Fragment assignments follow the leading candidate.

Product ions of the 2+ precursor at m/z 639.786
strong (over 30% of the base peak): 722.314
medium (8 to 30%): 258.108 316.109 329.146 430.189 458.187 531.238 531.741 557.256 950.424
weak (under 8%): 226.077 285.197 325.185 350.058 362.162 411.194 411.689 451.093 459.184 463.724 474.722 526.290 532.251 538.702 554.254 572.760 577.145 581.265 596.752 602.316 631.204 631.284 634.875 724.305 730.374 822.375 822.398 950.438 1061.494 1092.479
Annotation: y6 at 722.314, y7++ +V at 411.194, y8 +E at 950.424, b3 +DAA at 258.108, b4 +A at 329.146, b5 +E at 458.187, b6 +V at 557.256
Possible sequences:
* DAAAEVPSRDTM(+15.99) (highly likely, 90%)
Chemical formula: C50H83N15O22S
Calculated mass: 1277.5558 Da
Explained intensity: 47%
Cleavages seen: 4 of 11
Source protein: Chromogranin-A (Chga, P26339)
Location: 139-150
Protein's organism: Mus musculus
Precursor neutral mass: 1277.557 Da

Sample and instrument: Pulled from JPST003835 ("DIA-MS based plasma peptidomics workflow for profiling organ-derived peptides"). The sample is from Mus musculus. Enzyme: none (no digestion step). Measurements were performed with timsTOF HT as the instrument.